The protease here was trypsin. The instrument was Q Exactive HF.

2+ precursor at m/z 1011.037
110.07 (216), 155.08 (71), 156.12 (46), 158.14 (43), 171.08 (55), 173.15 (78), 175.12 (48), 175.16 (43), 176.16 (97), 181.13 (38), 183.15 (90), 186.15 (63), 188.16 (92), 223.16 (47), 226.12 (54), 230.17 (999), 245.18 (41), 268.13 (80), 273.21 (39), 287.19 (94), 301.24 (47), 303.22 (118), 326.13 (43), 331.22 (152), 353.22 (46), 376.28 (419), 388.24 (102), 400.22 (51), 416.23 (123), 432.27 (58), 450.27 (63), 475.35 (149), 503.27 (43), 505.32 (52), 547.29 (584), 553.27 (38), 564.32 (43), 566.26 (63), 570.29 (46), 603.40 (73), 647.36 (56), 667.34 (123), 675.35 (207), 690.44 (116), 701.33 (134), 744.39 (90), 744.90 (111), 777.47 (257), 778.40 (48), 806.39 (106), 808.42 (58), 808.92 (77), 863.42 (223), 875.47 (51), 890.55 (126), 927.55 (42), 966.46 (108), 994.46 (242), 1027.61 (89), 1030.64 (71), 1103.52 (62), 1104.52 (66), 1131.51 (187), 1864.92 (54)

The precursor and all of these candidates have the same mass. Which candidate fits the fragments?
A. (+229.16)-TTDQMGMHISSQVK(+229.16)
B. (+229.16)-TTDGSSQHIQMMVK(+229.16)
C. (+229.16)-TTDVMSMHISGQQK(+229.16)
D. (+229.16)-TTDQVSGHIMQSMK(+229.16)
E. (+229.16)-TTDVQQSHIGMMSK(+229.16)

It's A: (+229.16)-TTDQMGMHISSQVK(+229.16). The b and y ion matches total 16 for A, 5 for B, 4 for C, 5 for D and 4 for E.

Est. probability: 99%
Ions assigned:
ion	m/z
intact tag	230.17
b3	547.29
y1	376.28
y5	777.47
b7	994.46
b6	863.42
immonium H	110.07
b4	675.35
b8	1131.51
b1	331.22
y2	475.35
y6	890.55
a1	303.22
y4	690.44
a7	966.46
b5	806.39
y7	1027.61
y3	603.40
a8+i	1104.52
b8(2+)	566.26
a8	1103.52
b2	432.27
a4	647.36
a5	778.40
GMH internal	326.13